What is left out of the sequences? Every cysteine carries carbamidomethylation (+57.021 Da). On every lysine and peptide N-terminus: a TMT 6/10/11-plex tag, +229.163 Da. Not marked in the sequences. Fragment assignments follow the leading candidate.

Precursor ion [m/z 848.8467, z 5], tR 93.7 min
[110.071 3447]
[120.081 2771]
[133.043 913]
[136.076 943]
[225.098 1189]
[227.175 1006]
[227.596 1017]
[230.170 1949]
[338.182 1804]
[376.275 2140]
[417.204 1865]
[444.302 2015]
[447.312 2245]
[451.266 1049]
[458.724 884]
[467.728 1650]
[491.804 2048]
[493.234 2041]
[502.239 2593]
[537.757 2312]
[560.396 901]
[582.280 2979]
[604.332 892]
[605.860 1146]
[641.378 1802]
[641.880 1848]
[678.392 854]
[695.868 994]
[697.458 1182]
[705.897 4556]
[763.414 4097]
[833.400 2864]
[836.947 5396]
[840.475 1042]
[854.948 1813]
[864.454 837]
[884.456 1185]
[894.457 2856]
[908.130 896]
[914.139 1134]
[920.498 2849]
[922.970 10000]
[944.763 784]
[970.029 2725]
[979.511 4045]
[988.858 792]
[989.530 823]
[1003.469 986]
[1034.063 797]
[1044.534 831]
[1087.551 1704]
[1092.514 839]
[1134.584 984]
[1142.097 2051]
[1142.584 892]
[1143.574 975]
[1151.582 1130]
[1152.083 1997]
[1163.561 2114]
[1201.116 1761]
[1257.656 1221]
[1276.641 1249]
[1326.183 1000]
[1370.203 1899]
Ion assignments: 376.275 y1 +K, 447.312 y2 +A, 560.396 y3 +L, 697.458 y4 +H, 491.804 y6++ +RE, 605.860 y8++ +LD, 641.378 y9++ +A, 705.897 y10++ +E, 763.414 y11++ +D, 836.947 y12++ +F, 894.457 y13++ +D, 922.970 y14++ +G, 979.511 y15++ +I, 1087.551 y17++ +SE, 1151.582 y18++ +Q, 1201.116 y19++ +V, 1257.656 y20++ +I, 1326.183 y21++ +H, 884.456 y21+++, 988.858 y24+++ +LIS, 444.302 b2 +LT, 604.332 b3 +C, 833.400 b5 +ND, 1092.514 b8 +TSA, 1163.561 b9 +A, 1276.641 b10 +L, 920.498 b15++, 970.029 b16++ +V, 1034.063 b17++ +Q, 1142.097 b19++ +SE, 1142.584 y18-H2O++, 1003.469 b7-H2O, 854.948 b14-H2O++, 225.098 int(SH), 227.175 int(LL), 338.182 int(ISH), 451.266 int(LISH), 110.071 H immonium, 120.081 F immonium, 133.043 C(cam) immonium, 230.170 whole tag, 641.880 y9++ iso1, 1152.083 y18++ iso1
Sequence: LTCNDTSAALLISHIVQSEIGDFDEALDREHLAK
How sure: 0.99
Molecular formula: C178[13C]8H301N47[15N]2O61S
Precursor mass error: +2.0 ppm
Explained intensity: 76%
Cleavages seen: 24 of 33
Protein: FERM, ARHGEF and pleckstrin domain-containing protein 1 (Farp1, F8VPU2)
Order taken from the database: L1-T2, N4-D5, T6-A8, L11-S13, S18-E19, L27-D28, R29-E30

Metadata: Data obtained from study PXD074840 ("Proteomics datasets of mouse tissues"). Source organism: Mus musculus. Tissue lysis in RIPA, acetone precipitation, trypsin digestion, TMT11plex labelling, ZIC-HILIC glycopeptide enrichment; Vanquish Neo nanoLC, Orbitrap Exploris 240, DDA stepped HCD. Sample details: strain: C57BL/6N; sex: male and female mixed in TMT set. For digestion, trypsin was used. The mass spectrometer used was Orbitrap Exploris 240, with HCD as the fragmentation method.